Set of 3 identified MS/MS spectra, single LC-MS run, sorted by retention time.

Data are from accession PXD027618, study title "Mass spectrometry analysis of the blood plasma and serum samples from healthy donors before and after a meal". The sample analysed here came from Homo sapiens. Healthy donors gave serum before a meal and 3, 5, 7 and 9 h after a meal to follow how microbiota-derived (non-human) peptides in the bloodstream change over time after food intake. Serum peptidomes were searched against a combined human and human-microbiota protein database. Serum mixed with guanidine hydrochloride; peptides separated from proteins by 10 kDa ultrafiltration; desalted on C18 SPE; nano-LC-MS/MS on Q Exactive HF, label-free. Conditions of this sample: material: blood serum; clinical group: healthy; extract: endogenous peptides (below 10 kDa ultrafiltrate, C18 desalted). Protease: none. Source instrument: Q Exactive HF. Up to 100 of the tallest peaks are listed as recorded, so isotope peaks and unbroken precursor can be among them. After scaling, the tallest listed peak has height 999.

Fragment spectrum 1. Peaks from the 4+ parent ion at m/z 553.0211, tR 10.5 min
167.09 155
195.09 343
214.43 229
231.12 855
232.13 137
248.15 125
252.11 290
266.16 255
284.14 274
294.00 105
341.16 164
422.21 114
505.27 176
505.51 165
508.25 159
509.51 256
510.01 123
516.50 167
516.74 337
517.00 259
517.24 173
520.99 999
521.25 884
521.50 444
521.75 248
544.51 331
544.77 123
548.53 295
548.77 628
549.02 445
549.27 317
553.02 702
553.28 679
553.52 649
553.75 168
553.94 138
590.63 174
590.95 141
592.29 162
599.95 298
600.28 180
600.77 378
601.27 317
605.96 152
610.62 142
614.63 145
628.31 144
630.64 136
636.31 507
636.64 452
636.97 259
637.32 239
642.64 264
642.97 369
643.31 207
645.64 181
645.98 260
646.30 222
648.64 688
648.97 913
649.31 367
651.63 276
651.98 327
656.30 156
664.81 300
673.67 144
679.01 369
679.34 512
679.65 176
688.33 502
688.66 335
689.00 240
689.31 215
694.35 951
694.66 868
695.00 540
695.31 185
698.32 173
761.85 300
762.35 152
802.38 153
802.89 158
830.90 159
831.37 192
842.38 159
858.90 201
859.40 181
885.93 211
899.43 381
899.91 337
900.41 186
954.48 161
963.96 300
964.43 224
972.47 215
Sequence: KHNLGHGHKHERDQGHGHQ, probability 99%
Monoisotopic mass: 2208.0546 Da | Cleavages seen: 9 of 18 | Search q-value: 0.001 | Species: Homo sapiens | Precursor neutral mass: 2208.055 Da
Interpreted peaks:
648.97 → y(17)³⁺+i
553.02 → p⁴⁺
648.64 → y(17)³⁺
553.28 → p⁴⁺+i
548.77 → p-NH3⁴⁺
688.33 → b(18)³⁺
549.02 → p-NH3⁴⁺+i
600.77 → y(10)²⁺
642.97 → b(17)³⁺+i
649.31 → y(17)³⁺+2i
688.66 → b(18)³⁺+i
601.27 → y(10)²⁺+i
549.27 → p-NH3⁴⁺+2i
761.85 → y(13)²⁺
664.81 → y(11)²⁺
963.96 → y(17)-NH3²⁺
548.53 → p-H2O⁴⁺
252.11 → internal GHG
284.14 → y(2)
642.64 → b(17)³⁺
266.16 → b(2)
972.47 → y(17)²⁺
858.90 → y(15)²⁺
859.40 → y(15)²⁺+i
505.27 → b(9)²⁺
341.16 → y(3)
954.48 → b(17)-H2O²⁺
508.25 → y(13)³⁺
656.30 → y(11)-NH3²⁺
762.35 → y(13)²⁺+i
610.62 → y(16)³⁺
248.15 → b(2)-H2O
422.21 → internal HNLG

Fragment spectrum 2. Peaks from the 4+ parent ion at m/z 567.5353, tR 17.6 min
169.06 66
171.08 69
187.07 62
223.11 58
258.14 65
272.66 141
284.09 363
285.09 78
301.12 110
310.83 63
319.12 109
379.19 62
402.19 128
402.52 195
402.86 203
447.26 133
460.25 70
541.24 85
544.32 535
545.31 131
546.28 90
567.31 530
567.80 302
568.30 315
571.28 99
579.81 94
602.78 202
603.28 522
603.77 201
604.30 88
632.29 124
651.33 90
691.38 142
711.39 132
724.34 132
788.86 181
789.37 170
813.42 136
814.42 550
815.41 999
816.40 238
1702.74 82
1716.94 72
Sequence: TNTKESSSHHPGIAEFPSRGK, probability 90%
Monoisotopic mass: 2266.1091 Da | Cleavages seen: 7 of 20 | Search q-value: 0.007 | Species: Homo sapiens | Precursor neutral mass: 2266.112 Da
Interpreted peaks:
544.32 → y(5)
402.86 → b(11)³⁺
788.86 → b(15)²⁺
789.37 → b(15)²⁺+i
691.38 → y(6)
272.66 → y(5)²⁺
447.26 → y(4)
724.34 → b(14)²⁺
632.29 → b(12)²⁺
579.81 → y(11)²⁺

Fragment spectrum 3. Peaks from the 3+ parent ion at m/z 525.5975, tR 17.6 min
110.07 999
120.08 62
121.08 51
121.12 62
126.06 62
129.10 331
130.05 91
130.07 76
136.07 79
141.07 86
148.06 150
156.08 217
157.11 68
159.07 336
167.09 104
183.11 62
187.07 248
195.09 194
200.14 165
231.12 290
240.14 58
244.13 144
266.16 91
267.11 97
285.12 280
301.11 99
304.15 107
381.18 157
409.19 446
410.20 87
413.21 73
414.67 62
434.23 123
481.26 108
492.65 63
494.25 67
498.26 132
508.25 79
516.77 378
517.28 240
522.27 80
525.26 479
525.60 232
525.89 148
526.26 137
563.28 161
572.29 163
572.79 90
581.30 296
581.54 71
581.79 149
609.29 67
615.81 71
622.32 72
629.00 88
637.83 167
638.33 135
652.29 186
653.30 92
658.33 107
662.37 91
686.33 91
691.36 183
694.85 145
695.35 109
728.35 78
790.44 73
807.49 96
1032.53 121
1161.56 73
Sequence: DANLEAGNVKETRAS, probability 99%
Monoisotopic mass: 1573.7696 Da | Cleavages seen: 9 of 14 | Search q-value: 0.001 | Species: Homo sapiens | Precursor neutral mass: 1573.771 Da
Interpreted peaks:
516.77 → y(10)²⁺
159.07 → a(2)
581.30 → y(11)²⁺
187.07 → b(2)
517.28 → y(10)²⁺+i
691.36 → y(6)
637.83 → y(12)²⁺
572.29 → y(11)-H2O²⁺
563.28 → y(5)
694.85 → y(13)²⁺
638.33 → y(12)²⁺+i
434.23 → y(4)
1032.53 → y(10)
695.35 → y(13)²⁺+i
481.26 → y(9)²⁺
301.11 → b(3)
686.33 → y(13)-NH3²⁺
572.79 → y(11)-H2O²⁺+i
508.25 → y(10)-NH3²⁺
790.44 → y(7)